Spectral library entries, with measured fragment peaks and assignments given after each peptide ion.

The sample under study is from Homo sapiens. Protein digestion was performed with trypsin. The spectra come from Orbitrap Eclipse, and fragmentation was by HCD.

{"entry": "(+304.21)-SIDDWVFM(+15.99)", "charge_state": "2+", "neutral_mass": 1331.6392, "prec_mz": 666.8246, "mass": [110.071,112.131,112.133,112.197,112.209,112.255,118.272,118.274,118.300,118.305,118.344,118.356,120.080,124.881,124.934,124.962,124.968,140.099,140.275,148.717,148.725,148.895,158.116,158.164,159.091,166.052,174.088,179.908,180.169,181.608,181.615,206.524,214.085,239.604,249.122,255.901,259.477,281.393,303.185,306.424,313.120,335.695,370.205,376.007,379.211,383.748,392.245,420.239,448.610,492.774,505.329,533.325,533.603,571.648,620.354,735.382,822.287,893.464,921.460,946.581,1011.970,1014.579,1020.527,1077.934], "i": [0.07,0.09,0.06,0.06,0.06,0.06,0.06,0.09,0.08,0.07,0.08,0.06,0.22,0.06,0.08,0.07,0.09,0.08,0.06,0.08,0.06,0.06,0.06,0.08,0.27,0.90,0.06,0.06,0.06,0.56,0.23,0.06,0.12,0.06,0.32,0.07,0.07,0.06,0.06,0.06,0.68,0.08,0.15,0.06,0.15,0.06,0.19,0.20,0.07,0.07,0.16,0.14,0.08,0.06,0.13,1.00,0.06,0.29,0.55,0.06,0.06,0.07,0.12,0.08], "assignment": ["","","","","","","","","","","","","imm. F","","","","","","","","","","","","imm. W","y1","","","","","","","","","y2-CH4SO","","","","","","y2","","","","","","b1","","","","b2","","","","b3","b4","","a5","b5","","","","b6",""]}
Match confidence: 99%

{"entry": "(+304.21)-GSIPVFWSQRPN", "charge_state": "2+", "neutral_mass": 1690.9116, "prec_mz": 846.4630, "mass": [115.086,120.081,136.076,159.091,169.097,175.119,181.610,197.128,213.087,216.098,226.118,230.113,230.170,232.177,233.180,255.145,305.214,344.197,355.173,362.236,376.287,388.288,404.283,418.298,421.273,436.255,440.261,449.268,451.320,468.244,530.276,534.357,562.352,567.346,582.361,693.879,694.380,731.910,758.473,765.448,787.384,837.949,872.946,901.468,905.541,934.448,948.561,1051.530,1113.546,1130.573,1188.087,1188.586,1191.595,1445.740,1513.753,1514.757,1516.764,1517.766,1518.770,1530.781,1531.782,1534.793,1535.794,1536.800], "i": [0.11,0.16,0.21,0.14,0.11,0.21,1.00,0.15,0.14,0.15,0.27,0.30,0.37,0.17,0.17,0.55,0.38,0.28,0.16,0.19,0.14,0.14,0.41,0.11,0.14,0.12,0.17,0.66,0.48,0.18,0.12,0.34,0.70,0.30,0.17,0.12,0.15,0.22,0.22,0.13,0.11,0.38,0.20,0.11,0.20,0.12,0.13,0.11,0.32,0.56,0.12,0.28,0.43,0.14,0.16,0.45,0.22,0.29,0.46,0.27,0.62,0.42,0.50,0.61], "assignment": ["","imm. F","","imm. W","","","","","y2-NH3","","","y2","","","","","tag ion","int(PVF)","","b1","","","","","a2","","","b2","","","int(PVFW)","a3","b3","","","","","b10++","b5","","y6","precursor-NH3++","","","b6","y7","","","y9-NH3","y9","","","","","","","","","","","","","",""]}
Match confidence: 99%